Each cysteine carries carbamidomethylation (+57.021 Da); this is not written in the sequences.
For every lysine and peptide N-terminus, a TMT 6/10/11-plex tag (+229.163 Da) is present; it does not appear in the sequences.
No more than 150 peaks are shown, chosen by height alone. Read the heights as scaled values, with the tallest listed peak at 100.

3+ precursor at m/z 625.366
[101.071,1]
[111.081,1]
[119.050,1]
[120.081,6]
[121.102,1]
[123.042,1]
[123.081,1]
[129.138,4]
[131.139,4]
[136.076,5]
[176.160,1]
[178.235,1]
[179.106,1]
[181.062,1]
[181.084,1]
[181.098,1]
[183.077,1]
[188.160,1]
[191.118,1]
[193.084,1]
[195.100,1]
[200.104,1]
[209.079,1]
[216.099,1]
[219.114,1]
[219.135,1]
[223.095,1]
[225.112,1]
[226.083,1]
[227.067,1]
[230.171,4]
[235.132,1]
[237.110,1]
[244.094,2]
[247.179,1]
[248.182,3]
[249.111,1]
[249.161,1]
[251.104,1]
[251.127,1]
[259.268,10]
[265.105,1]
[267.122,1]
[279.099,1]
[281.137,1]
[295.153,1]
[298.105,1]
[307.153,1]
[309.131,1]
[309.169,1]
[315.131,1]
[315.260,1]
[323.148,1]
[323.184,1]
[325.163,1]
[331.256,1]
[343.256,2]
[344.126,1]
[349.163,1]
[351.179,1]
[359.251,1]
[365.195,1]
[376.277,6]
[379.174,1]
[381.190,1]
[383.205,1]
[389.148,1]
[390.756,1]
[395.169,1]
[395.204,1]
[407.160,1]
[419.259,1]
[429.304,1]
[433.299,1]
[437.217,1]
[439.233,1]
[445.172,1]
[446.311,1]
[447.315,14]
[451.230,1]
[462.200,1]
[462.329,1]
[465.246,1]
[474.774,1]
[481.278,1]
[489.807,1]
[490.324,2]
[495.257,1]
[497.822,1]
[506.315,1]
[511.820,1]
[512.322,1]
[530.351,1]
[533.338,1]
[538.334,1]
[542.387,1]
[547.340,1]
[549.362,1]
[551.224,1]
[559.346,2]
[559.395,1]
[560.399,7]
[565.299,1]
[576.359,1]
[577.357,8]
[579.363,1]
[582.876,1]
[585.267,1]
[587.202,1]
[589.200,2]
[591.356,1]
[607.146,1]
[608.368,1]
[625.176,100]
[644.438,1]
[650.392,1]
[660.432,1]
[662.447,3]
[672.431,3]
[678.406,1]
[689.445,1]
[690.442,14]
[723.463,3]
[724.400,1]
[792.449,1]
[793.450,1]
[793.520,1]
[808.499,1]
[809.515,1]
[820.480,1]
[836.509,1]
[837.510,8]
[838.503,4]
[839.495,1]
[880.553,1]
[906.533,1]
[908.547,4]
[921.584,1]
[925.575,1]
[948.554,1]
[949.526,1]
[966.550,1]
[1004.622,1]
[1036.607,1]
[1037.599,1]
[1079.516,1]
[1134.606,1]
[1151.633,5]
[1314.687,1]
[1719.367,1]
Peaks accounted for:
y1 +K	376.277
y2 +A	447.315
y3 +L	560.399
y4 +Y	723.463
y6 +QD	966.550
b1 +L	343.256
b2 +F	490.324
b3 +S	577.357
b4 +I	690.442
b5 +F	837.510
b6 +A	908.547
b7 +Q	1036.607
b8 +D	1151.633
b9 +Y	1314.687
y1-NH3	359.251
y2-H2O	429.304
y3-H2O	542.387
y5-H2O	820.480
y6-NH3	949.526
y6-H2O++	474.774
b3-H2O	559.346
b4-H2O	672.431
b8-NH3	1134.606
a1	315.260
a2	462.329
a3	549.362
a4	662.447
a5	809.515
a6	880.553
int FA-CO	191.118
int AQ	200.104
int QD-CO	216.099
int FA	219.114
int QD	244.094
int DY-CO	251.104
int DY	279.099
int AQD	315.131
int QDY	407.160
int FAQD	462.200
Q immonium	101.071
F immonium	120.081
Y immonium	136.076
intact tag	230.171
reporter ion	129.138
reporter ion	131.139
First choice: LFSIFAQDYLAK, probability 0.99
Mods: only the fixed ones | Formula: C85[13C]8H142N16[15N]2O22 | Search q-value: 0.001 | Protein: Spore coat protein I (cotI, O34656) | Organism: Bacillus subtilis | Residues whose order the peaks leave open: none

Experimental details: In terms of species, the sample is from Bacillus subtilis PY79. Recorded for this sample: strain: PY79; material: mature spores; extract: high pH reversed-phase peptide fraction; fraction: 8. The digesting enzyme was trypsin. Run on Orbitrap Fusion.